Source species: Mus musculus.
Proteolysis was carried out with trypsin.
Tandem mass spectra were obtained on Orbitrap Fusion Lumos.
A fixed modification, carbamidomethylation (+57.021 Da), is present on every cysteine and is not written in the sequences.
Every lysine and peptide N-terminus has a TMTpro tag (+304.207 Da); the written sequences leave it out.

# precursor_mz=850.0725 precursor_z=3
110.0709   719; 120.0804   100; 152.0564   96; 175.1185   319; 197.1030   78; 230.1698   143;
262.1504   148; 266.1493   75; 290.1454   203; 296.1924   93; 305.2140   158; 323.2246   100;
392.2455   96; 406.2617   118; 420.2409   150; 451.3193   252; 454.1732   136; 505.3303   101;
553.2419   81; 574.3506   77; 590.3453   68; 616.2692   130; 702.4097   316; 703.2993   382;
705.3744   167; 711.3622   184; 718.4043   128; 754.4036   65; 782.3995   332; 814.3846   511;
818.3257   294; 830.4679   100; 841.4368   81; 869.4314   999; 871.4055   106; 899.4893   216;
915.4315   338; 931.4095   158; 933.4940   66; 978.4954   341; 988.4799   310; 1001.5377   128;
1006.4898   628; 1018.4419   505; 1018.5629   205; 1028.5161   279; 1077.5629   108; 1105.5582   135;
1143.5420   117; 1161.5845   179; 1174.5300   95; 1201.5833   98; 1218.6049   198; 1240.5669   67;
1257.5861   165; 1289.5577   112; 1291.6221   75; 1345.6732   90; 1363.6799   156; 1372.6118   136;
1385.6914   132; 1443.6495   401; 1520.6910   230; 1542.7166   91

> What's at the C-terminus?
Arginine, written R.

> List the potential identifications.
DFGSASHVADNDITPY[+79.9663]LVSR
Probability correct: 0.99

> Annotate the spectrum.
  869.43 b6
  110.07 imm(H)
  1006.49 b7
  814.38 y6
  1443.65 y12
  978.50 a7
  915.43 y7
  782.40 b5
  175.12 y1
  988.48 b7-H2O
  1028.52 y8
  1520.69 b12
  711.36 b4
  1257.59 y10
  305.21 cleaved tag
  420.24 b1
  262.15 y2
  1372.61 y11
  454.17 PY[+79.9663]L internal
  1105.56 b8
  1143.54 y9
  1077.56 a8
  120.08 imm(F)
  392.25 a1
  1542.72 y13
  553.24 PY[+79.9663]LV internal
  841.44 a6
  1291.62 b10
  1240.57 y10-NH3
  754.40 a5

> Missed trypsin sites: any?
Zero.